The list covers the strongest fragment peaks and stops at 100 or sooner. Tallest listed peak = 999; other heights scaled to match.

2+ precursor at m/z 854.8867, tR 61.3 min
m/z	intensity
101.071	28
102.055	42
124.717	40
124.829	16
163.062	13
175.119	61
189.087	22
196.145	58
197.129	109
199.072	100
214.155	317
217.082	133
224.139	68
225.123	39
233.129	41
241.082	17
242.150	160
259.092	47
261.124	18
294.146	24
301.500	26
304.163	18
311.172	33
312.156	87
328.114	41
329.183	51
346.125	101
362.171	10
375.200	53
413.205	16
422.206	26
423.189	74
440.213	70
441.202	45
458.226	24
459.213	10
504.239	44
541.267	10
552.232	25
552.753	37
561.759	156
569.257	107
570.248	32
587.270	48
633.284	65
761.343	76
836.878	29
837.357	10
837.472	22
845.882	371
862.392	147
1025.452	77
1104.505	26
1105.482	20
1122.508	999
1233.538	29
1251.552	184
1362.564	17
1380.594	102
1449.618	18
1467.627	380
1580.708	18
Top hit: QLSEEPYTQEEAER - near certain, 99%
Mods: none
Molecular formula: C71H109N19O30
Share of listed intensity explained: 91%
Organism: Gallus gallus
Stretches of unproven order: none
What each peak is: y1 at 175.119, y2 at 304.163, y3 at 375.200, y4 at 504.239, y5 at 633.284, y6 at 761.343, y7 at 862.392, y8 at 1025.452, y9 at 1122.508, y9++ at 561.759, y10 at 1251.552, y11 at 1380.594, y12 at 1467.627, y13 at 1580.708, b2 at 242.150, b3 at 329.183, b4 at 458.226, b5 at 587.270, y7-NH3++ at 423.189, y9-H2O at 1104.505, y9-NH3 at 1105.482, y9-H2O++ at 552.753, y10-H2O at 1233.538, y12-H2O at 1449.618, b2-H2O at 224.139, b2-NH3 at 225.123, b3-H2O at 311.172, b3-NH3 at 312.156, b4-H2O at 440.213, b4-NH3 at 441.202, b5-H2O at 569.257, a1 at 101.071, a2 at 214.155, precursor-H2O++ at 845.882, SE-CO internal at 189.087, SE-H2O internal at 199.072, SE internal at 217.082, PY-CO internal at 233.129, EE-H2O internal at 241.082, EE internal at 259.092, PY internal at 261.124, SEE-H2O internal at 328.114, SEE internal at 346.125, PYT internal at 362.171, LSEE internal at 459.213, imm E at 102.055

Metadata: A survey of the proteomes of about 100 taxonomically diverse organisms from all kingdoms of life (bacteria, archaea, protists, fungi, plants, animals), measured with one standardized workflow using a microstructured chromatography column. Eukaryotic digests were split into 8 high-pH reversed-phase fractions, while prokaryotes were measured as single runs. The data are used to compare proteome composition across species and to train peptide property prediction. Automated in-StageTip (PreOmics iST) lysis, reduction and alkylation at 95 °C, trypsin/LysC digestion; eukaryotic peptides fractionated into 8 high-pH reversed-phase fractions; nanoLC on uPAC micropillar columns, label-free DDA on Q Exactive HF-X. Sample conditions: organism: Gallus gallus; fraction: high-pH fraction 7. Protease for the digest: trypsin. Peptides were fragmented with HCD.